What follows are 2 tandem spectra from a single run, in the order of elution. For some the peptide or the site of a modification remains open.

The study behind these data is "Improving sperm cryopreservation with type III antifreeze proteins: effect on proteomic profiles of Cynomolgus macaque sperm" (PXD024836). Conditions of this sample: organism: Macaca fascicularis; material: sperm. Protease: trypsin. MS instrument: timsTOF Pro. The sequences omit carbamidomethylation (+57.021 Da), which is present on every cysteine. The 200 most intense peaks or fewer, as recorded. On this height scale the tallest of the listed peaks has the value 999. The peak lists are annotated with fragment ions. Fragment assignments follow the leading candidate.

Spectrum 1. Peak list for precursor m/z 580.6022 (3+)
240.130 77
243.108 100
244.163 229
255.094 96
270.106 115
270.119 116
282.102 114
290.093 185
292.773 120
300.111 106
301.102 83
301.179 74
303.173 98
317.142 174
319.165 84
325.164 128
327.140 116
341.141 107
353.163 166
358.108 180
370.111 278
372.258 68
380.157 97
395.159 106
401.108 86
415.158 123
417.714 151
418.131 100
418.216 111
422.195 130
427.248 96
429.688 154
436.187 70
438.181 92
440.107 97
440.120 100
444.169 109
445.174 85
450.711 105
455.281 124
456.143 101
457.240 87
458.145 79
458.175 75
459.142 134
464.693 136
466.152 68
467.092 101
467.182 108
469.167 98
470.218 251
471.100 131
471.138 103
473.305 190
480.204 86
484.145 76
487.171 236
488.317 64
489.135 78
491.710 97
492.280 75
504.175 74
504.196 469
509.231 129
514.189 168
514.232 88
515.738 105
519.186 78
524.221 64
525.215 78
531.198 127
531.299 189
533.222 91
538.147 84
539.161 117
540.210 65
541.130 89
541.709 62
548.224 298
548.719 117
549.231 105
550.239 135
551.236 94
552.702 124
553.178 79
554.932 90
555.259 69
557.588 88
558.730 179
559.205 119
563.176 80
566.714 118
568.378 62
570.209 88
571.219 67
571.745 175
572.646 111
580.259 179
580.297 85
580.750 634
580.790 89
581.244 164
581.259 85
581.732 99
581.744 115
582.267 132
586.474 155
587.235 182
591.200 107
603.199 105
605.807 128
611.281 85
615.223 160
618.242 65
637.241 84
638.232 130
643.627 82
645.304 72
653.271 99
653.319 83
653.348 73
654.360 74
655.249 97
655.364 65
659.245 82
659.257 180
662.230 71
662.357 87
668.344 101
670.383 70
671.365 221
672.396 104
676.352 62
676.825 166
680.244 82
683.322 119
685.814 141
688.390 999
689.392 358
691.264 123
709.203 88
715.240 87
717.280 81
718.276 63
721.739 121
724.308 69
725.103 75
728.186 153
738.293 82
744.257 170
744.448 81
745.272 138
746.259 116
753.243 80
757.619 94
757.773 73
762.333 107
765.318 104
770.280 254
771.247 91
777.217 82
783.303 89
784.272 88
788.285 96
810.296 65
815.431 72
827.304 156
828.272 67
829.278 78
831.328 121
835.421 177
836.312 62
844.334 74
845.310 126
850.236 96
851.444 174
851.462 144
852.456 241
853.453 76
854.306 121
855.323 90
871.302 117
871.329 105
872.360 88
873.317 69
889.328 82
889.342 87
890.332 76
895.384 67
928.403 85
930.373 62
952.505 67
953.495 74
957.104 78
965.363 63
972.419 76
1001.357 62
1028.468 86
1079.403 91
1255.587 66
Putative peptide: no reliable match

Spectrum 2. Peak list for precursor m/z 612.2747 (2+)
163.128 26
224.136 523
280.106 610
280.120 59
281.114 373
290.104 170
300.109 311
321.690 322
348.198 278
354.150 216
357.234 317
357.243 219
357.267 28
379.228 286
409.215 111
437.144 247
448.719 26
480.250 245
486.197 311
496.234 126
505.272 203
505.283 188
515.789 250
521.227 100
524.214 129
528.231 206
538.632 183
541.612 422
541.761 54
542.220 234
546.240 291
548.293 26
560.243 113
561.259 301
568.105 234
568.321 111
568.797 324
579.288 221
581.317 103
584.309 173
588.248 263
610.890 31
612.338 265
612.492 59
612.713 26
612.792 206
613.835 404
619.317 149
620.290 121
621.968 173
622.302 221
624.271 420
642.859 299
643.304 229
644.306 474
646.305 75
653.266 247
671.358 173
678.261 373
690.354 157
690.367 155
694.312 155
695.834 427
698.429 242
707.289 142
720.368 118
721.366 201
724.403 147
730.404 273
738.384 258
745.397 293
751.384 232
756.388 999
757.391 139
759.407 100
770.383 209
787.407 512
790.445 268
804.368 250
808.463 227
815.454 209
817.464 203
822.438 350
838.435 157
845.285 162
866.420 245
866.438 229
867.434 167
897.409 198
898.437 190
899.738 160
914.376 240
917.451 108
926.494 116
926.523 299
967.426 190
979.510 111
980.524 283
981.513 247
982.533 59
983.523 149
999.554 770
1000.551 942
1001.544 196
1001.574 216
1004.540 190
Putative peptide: no confident match